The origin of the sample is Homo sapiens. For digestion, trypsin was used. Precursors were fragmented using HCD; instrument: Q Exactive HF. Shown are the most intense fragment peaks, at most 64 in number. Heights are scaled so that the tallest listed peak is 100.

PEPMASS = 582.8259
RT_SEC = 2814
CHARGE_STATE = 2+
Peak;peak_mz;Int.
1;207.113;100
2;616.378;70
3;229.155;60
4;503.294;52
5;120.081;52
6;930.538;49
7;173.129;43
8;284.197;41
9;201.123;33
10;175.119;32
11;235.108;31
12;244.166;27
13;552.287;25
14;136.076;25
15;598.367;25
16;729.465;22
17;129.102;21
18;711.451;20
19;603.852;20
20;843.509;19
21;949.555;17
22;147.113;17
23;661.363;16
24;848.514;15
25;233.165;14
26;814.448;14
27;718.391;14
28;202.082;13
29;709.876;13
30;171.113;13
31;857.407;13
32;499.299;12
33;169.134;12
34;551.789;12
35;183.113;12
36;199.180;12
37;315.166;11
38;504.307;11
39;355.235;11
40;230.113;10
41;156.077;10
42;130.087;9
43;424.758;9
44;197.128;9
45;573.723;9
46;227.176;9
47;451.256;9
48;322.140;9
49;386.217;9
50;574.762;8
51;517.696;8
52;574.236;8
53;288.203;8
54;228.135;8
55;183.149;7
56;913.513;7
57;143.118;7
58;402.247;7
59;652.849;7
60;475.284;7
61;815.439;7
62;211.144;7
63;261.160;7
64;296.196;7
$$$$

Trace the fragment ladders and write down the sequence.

The precursor has m/z 582.8259 and charge 2+, which gives a neutral mass of 1163.637 Da.

y-ion series, C-terminus onward, starting at 19.018 (water plus a proton):
y1 175.119: +156.101 = R
y2 288.203: +113.084 = L/I
y3 402.247: +114.044 = N
y4 503.294: +101.047 = T
y5 616.378: +113.084 = L/I
y6 729.465: +113.087 = L/I
y7 843.509: +114.044 = N
y8 930.538: +87.029 = S
Step from the last y ion to MH+: 234.11 = a gap that fits A + Y, or F + S, or H + P (order open)

b-ion series, N-terminus onward, starting at 1.007 (a proton):
b2 235.108: +234.101 = a gap that fits A + Y, or F + S, or H + P (order open)
b3 322.140: +87.032 = S

Combined: [234.101]SNLLTNLR. These steps give only the mass of each gap. Any L could be I.

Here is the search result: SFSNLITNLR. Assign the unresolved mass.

SF accounts for the 234.101 gap (calc. 234.100).
Total: 1163.630 Da calculated, 1163.637 Da from the precursor.

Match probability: 0.99
Matched peaks: 120.081 -> Imm-F, 175.119 -> y1, 199.180 -> internal LI-CO, 202.082 -> internal SN, 207.113 -> a2, 227.176 -> internal LI, 228.135 -> internal NL, 235.108 -> b2, 288.203 -> y2, 315.166 -> internal SNL, 322.140 -> b3, 402.247 -> y3, 503.294 -> y4, 598.367 -> y5-H2O, 616.378 -> y5, 711.451 -> y6-H2O, 729.465 -> y6, 843.509 -> y7, 913.513 -> y8-NH3, 930.538 -> y8